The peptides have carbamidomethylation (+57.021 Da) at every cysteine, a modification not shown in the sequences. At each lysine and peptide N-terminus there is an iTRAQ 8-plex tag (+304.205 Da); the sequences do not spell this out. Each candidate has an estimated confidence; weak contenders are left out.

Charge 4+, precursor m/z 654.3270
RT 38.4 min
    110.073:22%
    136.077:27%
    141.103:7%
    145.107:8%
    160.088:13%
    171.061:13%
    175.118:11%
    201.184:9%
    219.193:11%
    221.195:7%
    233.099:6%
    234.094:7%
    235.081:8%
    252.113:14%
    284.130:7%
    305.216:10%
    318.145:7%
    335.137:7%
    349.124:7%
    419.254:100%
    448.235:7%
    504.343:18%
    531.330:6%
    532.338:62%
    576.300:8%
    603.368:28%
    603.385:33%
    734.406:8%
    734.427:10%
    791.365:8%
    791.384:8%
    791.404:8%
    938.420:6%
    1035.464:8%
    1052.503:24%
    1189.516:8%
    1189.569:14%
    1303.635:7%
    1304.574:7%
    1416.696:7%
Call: NLAMEATYINHNFSQQCLR
Match confidence: very strong
Elemental formula: C105[13C]7H176N33[15N]O34S2
Share of listed intensity explained: 66%
Bond coverage: 11 of 18
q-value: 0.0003
From protein: Eukaryotic translation initiation factor 3 subunit D (Eif3d, O70194)
Taxon: Mus musculus
Order not fixed by the main ion series: E5-Y8, I9-N10, N12-F13, S14-Q15, C17-L18
Labelled peaks:
mz,ion
110.07,immonium H
136.08,immonium Y
175.12,y1
252.11,internal NH
305.22,tag ion
419.25,b1
448.24,y3
504.34,a2
532.34,b2
576.30,y4
603.39,b3
734.43,b4
791.38,y6
1035.46,y8-NH3
1052.50,y8
1189.57,y9
1416.70,y11

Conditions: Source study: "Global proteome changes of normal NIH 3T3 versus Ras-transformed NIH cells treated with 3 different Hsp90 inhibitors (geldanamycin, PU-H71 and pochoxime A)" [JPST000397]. The origin of the sample is Mus musculus. Experimental condition: material: cultured fibroblast cells; time: 24 h treatment; medium: DMEM with 10% fetal bovine serum; mixed in run: normal NIH-3T3 and Ras-transformed NIH-3T3 cells treated with vehicle (DMSO), geldanamycin, PU-H71 or pochoxime A. Digested with trypsin. Acquired on TripleTOF 5600.